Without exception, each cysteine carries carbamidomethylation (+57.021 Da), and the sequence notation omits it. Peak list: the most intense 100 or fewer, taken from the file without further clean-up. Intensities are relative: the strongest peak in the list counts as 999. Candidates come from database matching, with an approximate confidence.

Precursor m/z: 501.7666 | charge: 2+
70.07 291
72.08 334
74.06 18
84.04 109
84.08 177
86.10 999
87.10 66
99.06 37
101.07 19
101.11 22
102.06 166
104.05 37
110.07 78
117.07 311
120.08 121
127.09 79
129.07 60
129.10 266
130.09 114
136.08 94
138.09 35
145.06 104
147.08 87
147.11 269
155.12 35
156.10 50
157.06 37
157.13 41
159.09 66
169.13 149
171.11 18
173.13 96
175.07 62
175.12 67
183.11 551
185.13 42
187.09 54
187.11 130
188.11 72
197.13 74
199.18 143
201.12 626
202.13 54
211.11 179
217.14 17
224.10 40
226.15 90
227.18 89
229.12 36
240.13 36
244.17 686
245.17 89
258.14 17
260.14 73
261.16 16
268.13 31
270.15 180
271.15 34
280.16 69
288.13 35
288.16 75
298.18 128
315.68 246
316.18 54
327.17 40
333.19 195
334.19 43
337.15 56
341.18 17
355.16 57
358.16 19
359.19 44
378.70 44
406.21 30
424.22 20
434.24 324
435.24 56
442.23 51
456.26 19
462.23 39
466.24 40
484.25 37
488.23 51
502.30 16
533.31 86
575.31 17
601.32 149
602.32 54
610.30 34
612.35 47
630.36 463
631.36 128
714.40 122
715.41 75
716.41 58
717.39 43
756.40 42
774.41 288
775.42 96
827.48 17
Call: EVGSPVTWK [very high]
Elemental formula: C46H71N11O14 | Calculated monoisotopic mass: 1001.5182 Da | Precursor mass error: +0.4 ppm | Intensity explained: 46% | From protein: SCO1 (MEDL_19602, A0A8S3REI6) | Location: 107-115 | Observed mass: 1001.519 Da | Stretches of unproven order: E1-V2
Fragment matches:
70.07	Imm-P
72.08	Imm-V
74.06	Imm-T
84.04	Imm-E-H2O
84.08	Imm-K-NH3
101.11	Imm-K
102.06	a(1)+
129.10	y(1)-H2O+
130.09	y(1)-NH3+
147.11	y(1)+
159.09	Imm-W
201.12	a(2)+
202.13	a(2)+ isotope
211.11	b(2)-H2O+
229.12	b(2)+
268.13	b(3)-H2O+
280.16	int(PVT-H2O)
298.18	int(PVT)
315.68	y(5)++
316.18	y(5)++ isotope
333.19	y(2)+
334.19	y(2)+ isotope
341.18	int(VGSP)
355.16	b(4)-H2O+
378.70	y(7)-H2O++
434.24	y(3)+
435.24	y(3)+ isotope
484.25	int(PVTW)
533.31	y(4)+
612.35	y(5)-H2O+
630.36	y(5)+
631.36	y(5)+ isotope
717.39	y(6)+
756.40	y(7)-H2O+
774.41	y(7)+
775.42	y(7)+ isotope

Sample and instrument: This one is from Mytilus edulis. Digestive gland mitochondria; Pro-Q Diamond phosphoprotein enrichment; short SDS-PAGE, in-gel reduction, alkylation, trypsin digestion, StageTip cleanup; nano-LC reversed phase ESI-MS/MS on Q Exactive Plus, label-free. Sample conditions: material: digestive gland mitochondria; extract: phosphoprotein enrichment; treatment: hypoxia-reoxygenation (10 min anoxia, 15 min reoxygenation). The digestion used trypsin.